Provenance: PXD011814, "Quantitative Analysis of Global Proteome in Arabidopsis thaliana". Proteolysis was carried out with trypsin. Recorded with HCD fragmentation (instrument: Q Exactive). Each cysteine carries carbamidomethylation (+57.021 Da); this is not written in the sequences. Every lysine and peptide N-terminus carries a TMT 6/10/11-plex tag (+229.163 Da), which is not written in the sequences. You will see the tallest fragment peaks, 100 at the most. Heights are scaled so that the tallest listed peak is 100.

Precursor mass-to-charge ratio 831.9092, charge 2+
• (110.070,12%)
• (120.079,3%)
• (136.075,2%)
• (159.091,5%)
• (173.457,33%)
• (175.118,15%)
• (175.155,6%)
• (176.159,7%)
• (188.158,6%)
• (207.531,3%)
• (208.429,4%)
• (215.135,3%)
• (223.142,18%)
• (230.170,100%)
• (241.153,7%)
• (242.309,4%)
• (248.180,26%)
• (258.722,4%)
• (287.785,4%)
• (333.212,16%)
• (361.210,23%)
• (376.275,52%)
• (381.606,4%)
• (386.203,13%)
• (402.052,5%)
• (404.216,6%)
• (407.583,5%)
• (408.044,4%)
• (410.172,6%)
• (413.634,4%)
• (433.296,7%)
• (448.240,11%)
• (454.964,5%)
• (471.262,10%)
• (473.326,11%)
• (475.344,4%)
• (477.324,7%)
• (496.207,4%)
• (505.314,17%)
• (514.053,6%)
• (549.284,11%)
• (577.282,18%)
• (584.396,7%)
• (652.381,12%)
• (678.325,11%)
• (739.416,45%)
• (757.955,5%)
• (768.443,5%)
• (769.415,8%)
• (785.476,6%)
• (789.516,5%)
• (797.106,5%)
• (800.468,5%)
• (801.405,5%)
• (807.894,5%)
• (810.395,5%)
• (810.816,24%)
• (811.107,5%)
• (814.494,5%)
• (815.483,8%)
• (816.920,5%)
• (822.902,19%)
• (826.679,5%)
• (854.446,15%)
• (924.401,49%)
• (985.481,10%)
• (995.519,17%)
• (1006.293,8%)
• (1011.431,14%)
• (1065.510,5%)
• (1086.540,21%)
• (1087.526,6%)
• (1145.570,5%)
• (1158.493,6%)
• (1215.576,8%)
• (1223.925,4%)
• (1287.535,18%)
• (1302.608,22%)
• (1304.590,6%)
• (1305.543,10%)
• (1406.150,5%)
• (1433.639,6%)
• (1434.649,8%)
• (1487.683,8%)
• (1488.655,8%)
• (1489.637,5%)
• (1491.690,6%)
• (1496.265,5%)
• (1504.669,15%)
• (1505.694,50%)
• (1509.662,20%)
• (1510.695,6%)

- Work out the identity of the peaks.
  y1 +K 376.28; y2 +E 505.31; y3 +F 652.38; y4 +S 739.42; y5 +D 854.45; y6 +M 985.48; y7 +T 1086.54; y8 +E 1215.58; y9 +S 1302.61; b1 +M 361.21; b2 +S 448.24; b3 +E 577.28; b4 +T 678.33; b6 +MD 924.40; b7 +S 1011.43; b8 +F 1158.49; b9 +E 1287.54; a1 333.21; a3 549.28; precursor-H2O²⁺ 822.90; immonium F 120.08; intact tag 230.17

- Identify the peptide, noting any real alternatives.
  {"MSETMDSFEK": "almost certain, 99%"}

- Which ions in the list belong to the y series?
  y1, y2, y3, y4, y5, y6, y7, y8 and y9.

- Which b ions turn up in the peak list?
  b1, b2, b3, b4, b6, b7, b8 and b9.

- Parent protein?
  ESCRT-related protein CHMP1A (CHMP1A, Q8LE58), residues 114 to 123 (not unique: other genes encoding it, 1).